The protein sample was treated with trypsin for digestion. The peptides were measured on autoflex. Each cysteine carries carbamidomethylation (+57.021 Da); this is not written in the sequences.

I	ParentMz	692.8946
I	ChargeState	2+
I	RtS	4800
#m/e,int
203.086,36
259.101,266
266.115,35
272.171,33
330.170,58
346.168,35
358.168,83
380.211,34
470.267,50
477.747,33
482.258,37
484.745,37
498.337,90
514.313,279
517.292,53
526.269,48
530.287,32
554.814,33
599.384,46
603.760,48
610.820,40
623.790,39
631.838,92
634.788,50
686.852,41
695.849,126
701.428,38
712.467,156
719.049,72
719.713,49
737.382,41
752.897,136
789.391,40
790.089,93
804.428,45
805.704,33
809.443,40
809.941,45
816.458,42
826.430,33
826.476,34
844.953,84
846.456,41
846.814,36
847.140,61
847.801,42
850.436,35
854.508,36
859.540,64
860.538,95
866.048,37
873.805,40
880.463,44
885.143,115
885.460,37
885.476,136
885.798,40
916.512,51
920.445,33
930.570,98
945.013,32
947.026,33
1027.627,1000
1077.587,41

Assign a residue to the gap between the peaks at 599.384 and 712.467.
The match is leucine or isoleucine (L/I): gap 113.083, residue mass 113.084.

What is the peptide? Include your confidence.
{"NSGVPAFLTPLLR": "99%"}

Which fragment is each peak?
b3 at 259.101 | b4 at 358.168 | y4 at 498.337 | y9++ at 514.313 | b6 at 526.269 | y5 at 599.384 | y6 at 712.467 | y7 at 859.540 | y8 at 930.570 | y9 at 1027.627

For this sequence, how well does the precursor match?
m/z (calc) = 692.9010; error = -9.2 ppm.

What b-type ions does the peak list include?
b3, b4 and b6.

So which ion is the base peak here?
The signal at m/z 1027.627 is annotated y9: the last 9 residues (PAFLTPLLR), charge 1+.